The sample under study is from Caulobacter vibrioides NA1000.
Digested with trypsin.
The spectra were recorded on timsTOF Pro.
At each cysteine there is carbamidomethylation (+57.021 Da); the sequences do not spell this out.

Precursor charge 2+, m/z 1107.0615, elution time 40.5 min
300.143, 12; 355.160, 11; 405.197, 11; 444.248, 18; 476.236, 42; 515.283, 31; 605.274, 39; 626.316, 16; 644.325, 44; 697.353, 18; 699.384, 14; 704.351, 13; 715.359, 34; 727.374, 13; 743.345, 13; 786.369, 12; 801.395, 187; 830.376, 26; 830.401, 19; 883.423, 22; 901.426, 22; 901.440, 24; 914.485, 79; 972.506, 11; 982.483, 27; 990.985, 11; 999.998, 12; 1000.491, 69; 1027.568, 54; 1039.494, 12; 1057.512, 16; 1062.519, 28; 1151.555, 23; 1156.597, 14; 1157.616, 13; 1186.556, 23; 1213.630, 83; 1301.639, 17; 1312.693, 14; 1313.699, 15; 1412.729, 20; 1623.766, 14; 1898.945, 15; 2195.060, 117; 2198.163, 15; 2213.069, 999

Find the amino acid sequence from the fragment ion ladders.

Precursor m/z 1107.0615, charge 2+, neutral mass 2212.108 Da.

y series, C-terminal residue first, counted from water plus a proton (19.018):
y(n) 405.197: +386.179 = a gap that this step does not resolve
y(n) 476.236: +71.039 = A
y(n) 605.274: +129.038 = E
y(n) 704.351: +99.077 = V
y(n) 801.395: +97.044 = P
y(n) 914.485: +113.090 = L/I
y(n) 1027.568: +113.083 = L/I
y(n) 1156.597: +129.029 = E
y(n) 1213.630: +57.033 = G
y(n) 1312.693: +99.063 = V
MH+ exceeds the last y ion by 900.42, corresponding to a gap that this step does not resolve

b ions in order from the N-terminus, measured from a proton (1.007):
b(n) 444.248: +443.241 = a gap that this step does not resolve
b(n) 515.283: +71.035 = A
b(n) 644.325: +129.042 = E
b(n) 715.359: +71.034 = A
b(n) 830.401: +115.042 = D
b(n) 901.426: +71.025 = A
b(n) 1000.491: +99.065 = V
b(n) 1057.512: +57.021 = G
b(n) 1186.556: +129.044 = E
b(n) 1412.729: +226.173 = maybe L/I + L/I

The steps fix <gap 443.241>AEADAVGELLPVEA<gap 386.179>, where a mass stands for residues that they leave open. Mass does not tell L from I, so L stands for either.

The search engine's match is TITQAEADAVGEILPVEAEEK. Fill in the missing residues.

443.241: TITQ, 443.238 by calculation
386.179: EEK, 386.180 by calculation
Calculated mass 2212.111 Da; observed 2212.108 Da.

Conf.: near certain, 99%
What each peak is: {"y3": 405.197, "y4": 476.236, "y5": 605.274, "y6": 704.351, "y7": 801.395, "y8": 914.485, "y9": 1027.568, "y10": 1156.597, "y11": 1213.630, "y12": 1312.693, "y19++": 999.998, "b4": 444.248, "b5": 515.283, "b6": 644.325, "b7": 715.359, "b8": 830.401, "b9": 901.426, "b10": 1000.491, "b11": 1057.512, "b12": 1186.556, "b14": 1412.729, "y19-H2O++": 990.985, "b6-H2O": 626.316, "b7-H2O": 697.353, "b9-H2O": 883.423, "b10-H2O": 982.483, "b11-H2O": 1039.494, "a10": 972.506, "y12 isotope": 1313.699}